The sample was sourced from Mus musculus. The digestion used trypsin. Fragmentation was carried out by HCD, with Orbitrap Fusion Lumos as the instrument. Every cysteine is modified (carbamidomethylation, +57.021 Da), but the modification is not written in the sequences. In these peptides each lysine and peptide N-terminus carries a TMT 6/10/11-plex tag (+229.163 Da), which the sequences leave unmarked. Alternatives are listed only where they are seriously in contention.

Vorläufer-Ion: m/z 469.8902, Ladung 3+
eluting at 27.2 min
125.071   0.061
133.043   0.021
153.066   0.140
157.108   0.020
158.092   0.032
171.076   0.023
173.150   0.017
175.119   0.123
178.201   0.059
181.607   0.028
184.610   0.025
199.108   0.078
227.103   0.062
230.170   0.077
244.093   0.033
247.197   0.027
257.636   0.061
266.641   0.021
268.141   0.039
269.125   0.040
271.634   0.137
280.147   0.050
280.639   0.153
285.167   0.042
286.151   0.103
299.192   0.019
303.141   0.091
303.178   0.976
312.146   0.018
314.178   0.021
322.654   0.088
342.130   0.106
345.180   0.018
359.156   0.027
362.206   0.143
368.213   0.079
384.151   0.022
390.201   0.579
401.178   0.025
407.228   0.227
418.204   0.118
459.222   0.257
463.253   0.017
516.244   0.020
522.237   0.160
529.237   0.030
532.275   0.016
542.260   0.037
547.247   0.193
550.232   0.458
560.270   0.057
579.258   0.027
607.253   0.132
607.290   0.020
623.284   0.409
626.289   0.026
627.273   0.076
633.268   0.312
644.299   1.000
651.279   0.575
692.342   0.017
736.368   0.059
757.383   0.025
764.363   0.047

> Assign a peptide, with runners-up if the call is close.
CCTLPEDQR
Match probability: 99%

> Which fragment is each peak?
133.043 is immonium C(cam), 157.108 is y1-H2O, 158.092 is y1-NH3, 175.119 is y1, 199.108 is internal PE-CO, 227.103 is internal PE, 230.170 is intact tag, 244.093 is internal DQ, 285.167 is y2-H2O, 286.151 is y2-NH3, 303.178 is y2, 322.654 is y5++, 342.130 is internal PED, 362.206 is a1, 390.201 is b1, 401.178 is y3-NH3, 418.204 is y3, 522.237 is a2, 529.237 is y4-H2O, 547.247 is y4, 550.232 is b2, 623.284 is a3, 626.289 is y5-H2O, 627.273 is y5-NH3, 633.268 is b3-H2O, 644.299 is y5, 651.279 is b3, 736.368 is a4, 757.383 is y6, 764.363 is b4

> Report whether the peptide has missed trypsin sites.
Zero.